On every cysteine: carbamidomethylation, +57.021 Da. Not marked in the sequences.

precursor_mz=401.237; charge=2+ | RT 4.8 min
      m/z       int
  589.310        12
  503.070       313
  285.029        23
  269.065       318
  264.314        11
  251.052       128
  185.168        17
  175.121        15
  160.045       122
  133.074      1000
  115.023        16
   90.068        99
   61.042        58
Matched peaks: {"y1": 175.121, "y6": 589.310, "a2": 185.168}
ID: VLGGSGRR, probability 0.90
PTMs: none | Chemical formula: C32H60N14O10 | Monoisotopic mass: 800.4617 Da | Matched intensity: 2% | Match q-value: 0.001 | From protein: Large ribosomal subunit protein uL14 (rplN, A0A2U8NMQ2) | Organism: Streptomyces globisporus | Neutral mass: 800.459 Da

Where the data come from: Species of origin: Streptomyces globisporus. Conditions of this sample: material: mycelium; setting: rhizosphere isolate of wild medicinal plants; medium: ISP-4 broth; time: 3 days growth; extract: intracellular proteins, tryptic digest. Digestion protease: trypsin. The mass spectrometer was TripleTOF 5600.